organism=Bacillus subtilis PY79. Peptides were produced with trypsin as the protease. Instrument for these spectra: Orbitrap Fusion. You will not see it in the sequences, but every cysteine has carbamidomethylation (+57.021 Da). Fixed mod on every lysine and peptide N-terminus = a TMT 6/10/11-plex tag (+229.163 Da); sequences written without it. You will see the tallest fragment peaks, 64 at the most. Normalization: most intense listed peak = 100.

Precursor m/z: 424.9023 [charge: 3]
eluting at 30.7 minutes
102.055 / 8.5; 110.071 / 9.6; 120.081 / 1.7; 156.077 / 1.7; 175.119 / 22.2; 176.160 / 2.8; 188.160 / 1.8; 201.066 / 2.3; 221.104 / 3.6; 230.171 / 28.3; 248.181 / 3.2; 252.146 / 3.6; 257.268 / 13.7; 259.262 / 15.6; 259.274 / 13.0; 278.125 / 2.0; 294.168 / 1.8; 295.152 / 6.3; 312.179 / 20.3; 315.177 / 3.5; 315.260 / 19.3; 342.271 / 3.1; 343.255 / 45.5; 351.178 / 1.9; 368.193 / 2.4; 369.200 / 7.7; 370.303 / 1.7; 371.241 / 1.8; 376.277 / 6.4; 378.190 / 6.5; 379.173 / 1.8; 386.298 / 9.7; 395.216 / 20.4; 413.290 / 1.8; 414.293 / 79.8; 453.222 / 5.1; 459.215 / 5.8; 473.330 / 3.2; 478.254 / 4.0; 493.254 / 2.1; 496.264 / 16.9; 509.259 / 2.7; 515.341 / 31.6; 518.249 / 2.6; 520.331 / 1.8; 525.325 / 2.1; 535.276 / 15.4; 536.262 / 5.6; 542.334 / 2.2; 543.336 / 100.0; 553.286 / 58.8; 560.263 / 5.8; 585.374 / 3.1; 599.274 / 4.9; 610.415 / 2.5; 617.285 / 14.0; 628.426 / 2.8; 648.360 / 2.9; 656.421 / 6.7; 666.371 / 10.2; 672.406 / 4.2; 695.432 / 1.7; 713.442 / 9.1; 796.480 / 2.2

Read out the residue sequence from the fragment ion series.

The precursor ion (m/z 424.9023, charge 3+) has a neutral mass of 1271.685 Da.

y series, C-terminal residue first, counted from water plus a proton (19.018):
y1 175.119: +156.101 = R
y2 312.179: +137.060 = H
y3 459.215: +147.036 = M(+15.99)
y4 560.263: +101.048 = T
y5 617.285: +57.022 = G
Delta (MH+ - last y): 655.41 = an unread stretch

b ladder (N-terminus first), start = proton (1.007):
b1 343.255: +342.248 = L/I with the terminal +229.16
b2 414.293: +71.038 = A
b3 543.336: +129.043 = E
b4 656.421: +113.085 = L/I
b5 713.442: +57.021 = G

It matches IAELGTM[+15.9949]HR, which is 1271.686 Da by calculation. The mass differences alone cannot distinguish L from I.

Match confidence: 99%
Marked peaks:
175.12,y1
312.18,y2
459.22,y3
560.26,y4
617.29,y5
343.26,b1
414.29,b2
543.34,b3
656.42,b4
713.44,b5
294.17,y2-H2O
295.15,y2-NH3
395.22,y3-CH4SO
496.26,y4-CH4SO
553.29,y5-CH4SO
599.27,y5-H2O
666.37,y6-CH4SO
525.33,b3-H2O
695.43,b5-H2O
796.48,b6-H2O
315.26,a1
386.30,a2
515.34,a3
628.43,a4
102.06,imm(E)
110.07,imm(H)
230.17,cleaved tag